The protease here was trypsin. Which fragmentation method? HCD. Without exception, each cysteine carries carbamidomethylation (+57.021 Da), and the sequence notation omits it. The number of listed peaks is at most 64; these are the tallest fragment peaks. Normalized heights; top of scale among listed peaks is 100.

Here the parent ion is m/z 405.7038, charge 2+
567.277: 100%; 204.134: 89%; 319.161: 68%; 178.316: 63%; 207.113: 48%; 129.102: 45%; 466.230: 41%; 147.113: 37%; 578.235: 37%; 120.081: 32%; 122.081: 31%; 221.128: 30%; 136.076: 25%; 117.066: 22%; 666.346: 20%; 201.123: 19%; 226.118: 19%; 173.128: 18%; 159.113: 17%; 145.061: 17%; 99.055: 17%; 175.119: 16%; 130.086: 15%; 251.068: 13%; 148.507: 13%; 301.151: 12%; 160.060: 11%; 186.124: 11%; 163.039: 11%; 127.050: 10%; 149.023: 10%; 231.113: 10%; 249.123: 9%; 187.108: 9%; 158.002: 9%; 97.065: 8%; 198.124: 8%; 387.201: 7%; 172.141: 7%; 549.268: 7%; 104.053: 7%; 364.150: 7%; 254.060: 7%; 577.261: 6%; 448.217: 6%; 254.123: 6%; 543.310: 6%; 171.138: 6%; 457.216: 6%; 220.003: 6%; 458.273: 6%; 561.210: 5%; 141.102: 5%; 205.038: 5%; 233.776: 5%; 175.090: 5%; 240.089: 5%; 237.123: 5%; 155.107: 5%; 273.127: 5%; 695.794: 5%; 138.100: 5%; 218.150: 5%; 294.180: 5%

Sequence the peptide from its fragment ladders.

The precursor is at m/z 405.7038, its charge is 2+, and its neutral mass is 809.393 Da.

y ladder (C-terminus first), start = water + proton (19.018):
y1 147.113: +128.095 = K
y2 204.134: +57.021 = G
y3 319.161: +115.027 = maybe D
y4 466.230: +147.069 = F
y5 567.277: +101.047 = T
y6 666.346: +99.069 = V
From the final y ion to the whole peptide (MH+): 144.05 = maybe G + S; order not shown

These singly charged ions give only part of the sequence: <144.05>VTF<115.027>GK.

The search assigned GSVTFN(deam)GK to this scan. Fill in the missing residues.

144.05: GS, 144.053 by calculation
115.027: N(deam), 115.027 by calculation
The peptide's calculated mass is 809.392 Da.

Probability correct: 99%
Annotated peaks:
y1 147.11
y2 204.13
y3 319.16
y4 466.23
y5 567.28
y6 666.35
b2 145.06
y1-H2O 129.10
y1-NH3 130.09
y2-H2O 186.12
y2-NH3 187.11
y3-H2O 301.15
y4-H2O 448.22
y5-H2O 549.27
b2-H2O 127.05
b3-H2O 226.12
a2 117.07
internal VT-CO 173.13
internal VT 201.12
internal TF-CO 221.13
internal TF-H2O 231.11
internal TF 249.12
internal TFN(deam) 364.15
imm F 120.08